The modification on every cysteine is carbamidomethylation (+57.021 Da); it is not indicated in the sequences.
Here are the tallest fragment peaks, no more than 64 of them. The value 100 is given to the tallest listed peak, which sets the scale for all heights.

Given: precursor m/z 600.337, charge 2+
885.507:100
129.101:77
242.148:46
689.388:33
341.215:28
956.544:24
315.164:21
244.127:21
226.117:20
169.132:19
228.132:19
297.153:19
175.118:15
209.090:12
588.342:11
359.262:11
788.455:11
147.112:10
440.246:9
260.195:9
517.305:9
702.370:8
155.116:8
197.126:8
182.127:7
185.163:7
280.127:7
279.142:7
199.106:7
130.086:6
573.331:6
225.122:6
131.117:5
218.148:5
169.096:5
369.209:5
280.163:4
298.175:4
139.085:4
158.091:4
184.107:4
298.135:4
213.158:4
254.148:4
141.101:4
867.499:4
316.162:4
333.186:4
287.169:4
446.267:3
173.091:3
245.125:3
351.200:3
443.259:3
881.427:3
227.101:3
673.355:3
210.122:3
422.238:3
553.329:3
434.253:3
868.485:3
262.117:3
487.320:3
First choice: DKAPVTAAIASR (almost certain)
PTMs: none | Formula: C51H90N16O17 | Monoisotopic mass: 1198.6670 Da | Bond coverage: 9 of 11 | Protein: ATP-dependent RNA helicase (SCO4096, Q9RKJ0) | Stretches of unproven order: D1-K2, A10-S11
Fragment annotation:
175.12 → y1
333.19 → y3
446.27 → y4
517.31 → y5
588.34 → y6
689.39 → y7
788.46 → y8
885.51 → y9
443.26 → y9^2
956.54 → y10
244.13 → b2
315.16 → b3
158.09 → y1-NH3
245.13 → y2-NH3
316.16 → y3-NH3
868.49 → y9-NH3
226.12 → b2-H2O
227.10 → b2-NH3
297.15 → b3-H2O
298.14 → b3-NH3
287.17 → a3
141.10 → internal AP-CO
169.10 → internal AP
169.13 → internal PV-CO
173.09 → internal TA
197.13 → internal PV
280.16 → internal PVT-H2O
298.18 → internal PVT
369.21 → internal APVT
440.25 → internal PVTAA
553.33 → internal PVTAAI

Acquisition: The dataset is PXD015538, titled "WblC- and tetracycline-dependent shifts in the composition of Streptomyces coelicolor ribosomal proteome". Origin (species): Streptomyces coelicolor A3(2). Experimental condition: strain: A3(2); material: 70S ribosome fraction; genotype: wblC deletion mutant; treatment: tetracycline; dose: 0.25 µg/ml; time: 2 h. The digestion used trypsin. These are HCD spectra acquired on Q Exactive.